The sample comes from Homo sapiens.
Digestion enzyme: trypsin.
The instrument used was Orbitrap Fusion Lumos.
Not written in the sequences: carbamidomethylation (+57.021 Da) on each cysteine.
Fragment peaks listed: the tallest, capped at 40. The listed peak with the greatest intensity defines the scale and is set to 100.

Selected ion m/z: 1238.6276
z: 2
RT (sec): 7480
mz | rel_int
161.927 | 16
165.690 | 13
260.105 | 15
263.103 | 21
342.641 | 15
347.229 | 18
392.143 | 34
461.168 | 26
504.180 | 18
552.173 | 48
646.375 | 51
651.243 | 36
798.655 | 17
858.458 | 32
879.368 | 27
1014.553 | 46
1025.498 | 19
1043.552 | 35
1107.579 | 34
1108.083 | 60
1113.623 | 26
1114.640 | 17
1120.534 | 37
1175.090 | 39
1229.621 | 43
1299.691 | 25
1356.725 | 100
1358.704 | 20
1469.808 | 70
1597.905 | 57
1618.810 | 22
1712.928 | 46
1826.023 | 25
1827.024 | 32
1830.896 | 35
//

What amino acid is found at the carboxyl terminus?
It is lysine (K).

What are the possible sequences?
FDECVLDKLGWVRPDLGELSK [firm, 99%]

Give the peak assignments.
int(CV) = 260.11, b_2 = 263.10, y_3 = 347.23, b_3 = 392.14, b_4 = 552.17, y_6 = 646.38, b_5 = 651.24, y_8 = 858.46, y_9 = 1014.55, y_19++ = 1107.58, y_19++ M+1 = 1108.08, y_10 = 1113.62, b_9 = 1120.53, parent-H2O++ = 1229.62, y_11 = 1299.69, y_12 = 1356.73, y_13 = 1469.81, y_14 = 1597.91, b_13 = 1618.81, y_15 = 1712.93, y_16 = 1826.02, y_16 M+1 = 1827.02, b_15 = 1830.90

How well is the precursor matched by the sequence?
The m/z calculates to 1238.6307, so the error is -2.5 ppm.